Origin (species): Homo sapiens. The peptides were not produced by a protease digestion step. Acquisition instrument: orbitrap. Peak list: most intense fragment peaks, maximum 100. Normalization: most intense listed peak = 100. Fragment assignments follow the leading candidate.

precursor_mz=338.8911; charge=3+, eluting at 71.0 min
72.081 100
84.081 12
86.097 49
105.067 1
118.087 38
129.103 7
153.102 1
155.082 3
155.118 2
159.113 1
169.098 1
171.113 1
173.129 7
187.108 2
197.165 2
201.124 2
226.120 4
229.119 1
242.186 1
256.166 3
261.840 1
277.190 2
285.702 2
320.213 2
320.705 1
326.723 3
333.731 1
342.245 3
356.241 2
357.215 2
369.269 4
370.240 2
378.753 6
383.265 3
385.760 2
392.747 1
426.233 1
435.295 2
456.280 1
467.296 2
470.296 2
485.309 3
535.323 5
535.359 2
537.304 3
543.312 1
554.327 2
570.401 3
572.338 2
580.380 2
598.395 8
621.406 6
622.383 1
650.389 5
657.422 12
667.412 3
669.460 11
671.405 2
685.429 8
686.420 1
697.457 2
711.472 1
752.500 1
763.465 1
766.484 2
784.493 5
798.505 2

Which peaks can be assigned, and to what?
{"118.087": "y_1 +V", "242.186": "b_2 +KL", "485.309": "b_4 +KD", "598.395": "b_5 +I", "697.457": "b_6 +V", "784.493": "b_7 +S", "392.747": "b_7 2+", "467.296": "b_4-H2O", "580.380": "b_5-H2O", "766.484": "b_7-H2O", "570.401": "a_5", "159.113": "VS-CO internal", "169.098": "VS-H2O internal", "173.129": "SL-CO internal", "187.108": "VS internal", "201.124": "SL internal", "229.119": "DI internal", "357.215": "LKD internal", "456.280": "KDIV internal", "470.296": "LKDI internal", "72.081": "imm(V)", "84.081": "imm(K-NH3)", "86.097": "imm(L/I)"}

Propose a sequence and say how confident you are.
KLKDIVSLV (90%); KLKTVDVIV (5%)

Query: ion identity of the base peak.
It is imm(V) at m/z 72.081: the immonium ion of valine.

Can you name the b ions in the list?
b2, b4, b5, b6 and b7.

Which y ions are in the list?
y1.

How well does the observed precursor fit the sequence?
m/z calculated: 338.8901. Resulting error: +2.9 ppm.